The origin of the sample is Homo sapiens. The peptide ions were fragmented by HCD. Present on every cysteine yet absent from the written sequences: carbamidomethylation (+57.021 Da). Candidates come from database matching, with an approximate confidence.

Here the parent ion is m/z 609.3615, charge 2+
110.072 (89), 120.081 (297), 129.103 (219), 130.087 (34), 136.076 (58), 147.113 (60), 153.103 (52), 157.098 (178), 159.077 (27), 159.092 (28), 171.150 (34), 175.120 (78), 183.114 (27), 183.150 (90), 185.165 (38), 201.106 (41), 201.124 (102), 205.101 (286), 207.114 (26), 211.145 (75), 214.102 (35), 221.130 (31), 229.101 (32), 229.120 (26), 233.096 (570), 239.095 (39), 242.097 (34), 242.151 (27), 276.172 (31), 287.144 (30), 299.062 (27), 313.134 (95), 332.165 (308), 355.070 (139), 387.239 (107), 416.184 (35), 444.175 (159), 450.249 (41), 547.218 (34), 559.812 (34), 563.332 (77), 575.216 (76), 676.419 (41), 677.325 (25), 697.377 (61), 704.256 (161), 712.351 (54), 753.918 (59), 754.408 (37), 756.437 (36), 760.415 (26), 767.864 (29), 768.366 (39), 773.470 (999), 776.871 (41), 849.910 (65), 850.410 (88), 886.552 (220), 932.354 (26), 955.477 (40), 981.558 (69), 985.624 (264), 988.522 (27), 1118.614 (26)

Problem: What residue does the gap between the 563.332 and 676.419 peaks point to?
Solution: That is a gap of 113.087, so it matches leucine or isoleucine (L/I) (residue mass 113.084).

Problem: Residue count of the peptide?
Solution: It contains 10 residues.

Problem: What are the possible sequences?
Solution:
  TMVLPIIQFR - 0.99

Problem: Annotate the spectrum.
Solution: y1+ at 175.120 | y3+ at 450.249 | y4+ at 563.332 | y5+ at 676.419 | y6+ at 773.470 | y6++ at 387.239 | y7+ at 886.552 | y8+ at 985.624 | b2+ at 233.096 | b3+ at 332.165 | y6-NH3+ at 756.437 | a2+ at 205.101 | int. LP-CO at 183.150 | int. LP at 211.145 | int. IQ at 242.151 | imm. F at 120.081

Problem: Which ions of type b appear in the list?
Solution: b2 and b3.

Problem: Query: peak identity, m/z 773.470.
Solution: The identity of the m/z 773.470 peak is y6+: the last 6 residues (PIIQFR), charge 1+.